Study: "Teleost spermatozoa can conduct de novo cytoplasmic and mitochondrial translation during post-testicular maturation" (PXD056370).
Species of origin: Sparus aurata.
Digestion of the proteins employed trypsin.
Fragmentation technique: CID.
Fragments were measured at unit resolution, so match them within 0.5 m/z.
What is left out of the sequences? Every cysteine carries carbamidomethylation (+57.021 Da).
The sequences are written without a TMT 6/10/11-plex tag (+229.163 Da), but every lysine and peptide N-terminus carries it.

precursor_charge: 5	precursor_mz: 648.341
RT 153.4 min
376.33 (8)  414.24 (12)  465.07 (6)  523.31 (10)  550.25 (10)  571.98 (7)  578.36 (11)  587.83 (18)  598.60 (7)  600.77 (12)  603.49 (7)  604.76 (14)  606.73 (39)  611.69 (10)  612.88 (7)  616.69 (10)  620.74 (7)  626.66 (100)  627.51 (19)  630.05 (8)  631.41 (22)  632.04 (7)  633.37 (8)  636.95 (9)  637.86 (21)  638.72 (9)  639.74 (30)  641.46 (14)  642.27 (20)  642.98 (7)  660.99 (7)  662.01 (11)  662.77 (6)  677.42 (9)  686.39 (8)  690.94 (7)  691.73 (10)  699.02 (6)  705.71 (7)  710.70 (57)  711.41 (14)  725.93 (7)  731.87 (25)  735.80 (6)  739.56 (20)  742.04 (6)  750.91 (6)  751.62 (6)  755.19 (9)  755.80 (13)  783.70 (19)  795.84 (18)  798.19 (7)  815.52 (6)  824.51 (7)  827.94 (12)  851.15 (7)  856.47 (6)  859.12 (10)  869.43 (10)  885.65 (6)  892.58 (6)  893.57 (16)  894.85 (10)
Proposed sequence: ALQESSEAYLVGLFEDTNLCAIHAK 0.99
PTMs: only the fixed ones
Calculated mass: 3236.6793 Da
Share of listed intensity explained: 19%
Source protein: Core Histone H2A/H2B/H3 domain-containing protein (A0A671TM75)
Position in protein: 176-200
Species: Sparus aurata
Observed mass: 3236.669 Da
Fragment assignments: 376.33 = y1 | 414.24 = b2 | 578.36 = y8++ | 606.73 = y14+++ | 639.74 = y15+++ | 686.39 = y10++ | 739.56 = b12++ | 795.84 = b13++ | 824.51 = y12++ | 869.43 = b14++